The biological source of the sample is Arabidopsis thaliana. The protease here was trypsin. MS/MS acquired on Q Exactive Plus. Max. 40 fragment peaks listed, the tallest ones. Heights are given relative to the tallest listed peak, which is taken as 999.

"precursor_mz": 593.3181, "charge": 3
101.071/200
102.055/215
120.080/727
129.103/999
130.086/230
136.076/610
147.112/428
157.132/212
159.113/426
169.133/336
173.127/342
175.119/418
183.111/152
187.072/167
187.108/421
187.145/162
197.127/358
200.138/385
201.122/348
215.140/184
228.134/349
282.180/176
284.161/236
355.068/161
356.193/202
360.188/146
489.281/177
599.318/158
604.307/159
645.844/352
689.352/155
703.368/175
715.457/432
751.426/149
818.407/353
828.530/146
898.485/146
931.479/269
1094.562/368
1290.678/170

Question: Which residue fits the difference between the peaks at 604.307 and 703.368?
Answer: The difference is 99.061, which corresponds to valine (V), residue mass 99.068.

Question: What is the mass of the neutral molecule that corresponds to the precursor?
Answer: Subtract 1.00728 from the m/z and multiply the result by 3: 1776.932 Da.

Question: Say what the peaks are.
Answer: 129.103: y1-H2O, 136.076: immonium Y, 147.112: y1, 159.113: a2, 187.108: b2, 1094.562: y9, 818.407: y7, 645.844: y11++, 931.479: y8, 284.161: internal SPV, 130.086: y1-NH3, 102.055: immonium E, 489.281: y4, 282.180: b3-H2O, 703.368: y6, 1290.678: y11, 604.307: y5, 689.352: y12++

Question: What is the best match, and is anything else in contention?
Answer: {"VSLTSPVYIDVDEGRK": "99%"}

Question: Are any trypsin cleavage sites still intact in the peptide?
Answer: 1: after R15.

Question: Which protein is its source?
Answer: DEAD-box ATP-dependent RNA helicase 27 (RH27, Q9SB89), residues 352 to 367 (other genes whose proteins hold it: 4).

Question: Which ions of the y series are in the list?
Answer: y1, y4, y5, y6, y7, y8, y9, y11 and y12.